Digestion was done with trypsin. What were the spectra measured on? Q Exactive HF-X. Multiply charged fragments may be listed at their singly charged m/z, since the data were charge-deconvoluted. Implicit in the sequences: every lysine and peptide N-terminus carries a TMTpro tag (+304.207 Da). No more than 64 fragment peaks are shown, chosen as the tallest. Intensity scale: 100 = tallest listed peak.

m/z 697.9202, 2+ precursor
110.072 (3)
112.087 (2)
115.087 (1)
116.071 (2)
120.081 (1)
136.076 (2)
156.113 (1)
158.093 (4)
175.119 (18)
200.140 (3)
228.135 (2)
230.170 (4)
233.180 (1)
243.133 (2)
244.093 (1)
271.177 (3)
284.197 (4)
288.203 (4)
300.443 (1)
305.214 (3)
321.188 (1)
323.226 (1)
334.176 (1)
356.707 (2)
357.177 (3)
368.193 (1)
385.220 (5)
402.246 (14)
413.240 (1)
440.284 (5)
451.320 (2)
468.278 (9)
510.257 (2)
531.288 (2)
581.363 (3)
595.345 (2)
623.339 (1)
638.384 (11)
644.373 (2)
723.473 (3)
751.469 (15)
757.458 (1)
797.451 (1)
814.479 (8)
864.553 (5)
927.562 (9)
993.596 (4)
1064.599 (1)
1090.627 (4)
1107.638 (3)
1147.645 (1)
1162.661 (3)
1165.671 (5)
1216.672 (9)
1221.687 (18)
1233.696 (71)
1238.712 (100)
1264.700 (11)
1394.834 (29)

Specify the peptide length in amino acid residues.
9 residues in total.

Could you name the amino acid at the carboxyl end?
Arginine, written R.

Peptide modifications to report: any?
Negative.

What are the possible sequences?
YLGLLENLR
Reliability: secure, 99%

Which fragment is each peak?
112.087 = R-17 immonium, 136.076 = Y immonium, 158.093 = y1-17, 175.119 = y1, 271.177 = y2-17, 284.197 = int(LGL), 288.203 = y2, 305.214 = cleaved tag, 357.177 = int(LEN), 385.220 = y3-17, 402.246 = y3, 413.240 = int(GLLE), 440.284 = a1, 468.278 = b1, 531.288 = y4, 581.363 = b2, 638.384 = b3, 644.373 = y5, 723.473 = a4, 751.469 = b4, 757.458 = y6, 797.451 = y7-17, 814.479 = y7, 864.553 = b5, 927.562 = y8, 993.596 = b6, 1107.638 = b7, 1394.834 = p

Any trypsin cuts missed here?
Count: 0.

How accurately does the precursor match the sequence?
Computed m/z 697.9200, giving +0.3 ppm error.

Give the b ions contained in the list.
b1, b2, b3, b4, b5, b6 and b7.

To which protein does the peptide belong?
Unconventional myosin-Ic (MYO1C, O00159), residues 648 to 656.